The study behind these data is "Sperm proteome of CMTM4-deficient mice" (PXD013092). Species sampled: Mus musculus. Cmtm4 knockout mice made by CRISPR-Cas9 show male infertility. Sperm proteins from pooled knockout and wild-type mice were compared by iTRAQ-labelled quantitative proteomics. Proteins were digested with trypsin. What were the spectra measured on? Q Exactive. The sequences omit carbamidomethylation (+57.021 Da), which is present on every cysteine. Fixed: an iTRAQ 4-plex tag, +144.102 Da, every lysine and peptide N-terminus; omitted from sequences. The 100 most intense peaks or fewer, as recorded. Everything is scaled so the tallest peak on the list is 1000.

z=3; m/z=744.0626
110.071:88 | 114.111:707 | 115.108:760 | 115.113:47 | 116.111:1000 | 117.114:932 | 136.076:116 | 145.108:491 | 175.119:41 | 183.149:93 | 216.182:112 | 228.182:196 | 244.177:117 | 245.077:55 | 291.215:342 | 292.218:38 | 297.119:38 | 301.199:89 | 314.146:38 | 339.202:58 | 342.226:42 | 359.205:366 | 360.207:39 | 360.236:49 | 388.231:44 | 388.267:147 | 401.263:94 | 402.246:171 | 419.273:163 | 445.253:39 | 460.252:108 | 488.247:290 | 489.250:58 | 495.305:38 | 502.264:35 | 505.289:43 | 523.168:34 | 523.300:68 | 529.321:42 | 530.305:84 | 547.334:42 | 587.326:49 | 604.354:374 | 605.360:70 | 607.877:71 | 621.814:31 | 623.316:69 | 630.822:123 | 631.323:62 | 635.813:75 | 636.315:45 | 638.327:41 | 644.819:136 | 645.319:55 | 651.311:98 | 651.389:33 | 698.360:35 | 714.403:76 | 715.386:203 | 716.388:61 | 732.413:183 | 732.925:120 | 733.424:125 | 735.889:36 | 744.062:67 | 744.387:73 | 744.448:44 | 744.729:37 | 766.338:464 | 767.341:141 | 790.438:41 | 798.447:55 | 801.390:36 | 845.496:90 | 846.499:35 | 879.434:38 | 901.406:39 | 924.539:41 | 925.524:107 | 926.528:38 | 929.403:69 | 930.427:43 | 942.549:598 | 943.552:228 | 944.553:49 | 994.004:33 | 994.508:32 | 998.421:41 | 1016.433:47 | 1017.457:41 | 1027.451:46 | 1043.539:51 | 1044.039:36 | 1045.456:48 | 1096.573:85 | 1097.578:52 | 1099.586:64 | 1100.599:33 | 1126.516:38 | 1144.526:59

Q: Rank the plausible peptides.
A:
1) VDEYDYSKPIQGQQK 99%

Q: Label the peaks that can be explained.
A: 291.215: y1+, 419.273: y2+, 547.334: y3+, 604.354: y4+, 732.413: y5+, 845.496: y6+, 942.549: y7+, 607.877: y8++, 651.389: y9++, 732.925: y10++, 790.438: y11++, 994.004: y14++, 244.177: b1+, 359.205: b2+, 488.247: b3+, 651.311: b4+, 766.338: b5+, 929.403: b6+, 1016.433: b7+, 644.819: b8++, 401.263: y2-H2O+, 402.246: y2-NH3+, 529.321: y3-H2O+, 530.305: y3-NH3+, 587.326: y4-NH3+, 715.386: y5-NH3+, 925.524: y7-NH3+, 998.421: b7-H2O+, 635.813: b8-H2O++, 216.182: a1+, 460.252: a3+, 623.316: a4+, 901.406: a6+, 744.062: prec+++, 245.077: DE internal, 314.146: QGQ internal, 339.202: PIQ internal, 342.226: SK-H2O internal, 360.236: SK internal, 505.289: YSK-H2O internal, 523.168: DEYD internal, 523.300: YSK internal, 638.327: DYSK internal, 136.076: immonium Y, 145.108: tag ion, 114.111: reporter ion, 115.108: reporter ion, 115.113: reporter ion, 116.111: reporter ion, 117.114: reporter ion, 292.218: y1+ isotope, 360.207: b2+ isotope, 489.250: b3+ isotope, 605.360: y4+ isotope, 636.315: b8-H2O++ isotope, 645.319: b8++ isotope, 716.388: y5-NH3+ isotope, 733.424: y10++ isotope, 767.341: b5+ isotope, 846.499: y6+ isotope, 926.528: y7-NH3+ isotope, 943.552: y7+ isotope, 944.553: y7+ 2nd isotope, 994.508: y14++ isotope

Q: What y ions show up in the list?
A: y1, y2, y3, y4, y5, y6, y7, y8, y9, y10, y11 and y14.

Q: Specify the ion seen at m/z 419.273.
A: At m/z 419.273: y2+, corresponding to the last 2 residues (QK), charge 1+.

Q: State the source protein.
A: Succinate dehydrogenase [ubiquinone] flavoprotein subunit, mitochondrial (Sdha, Q8K2B3), residues 601 to 615.

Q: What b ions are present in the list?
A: b1, b2, b3, b4, b5, b6, b7 and b8.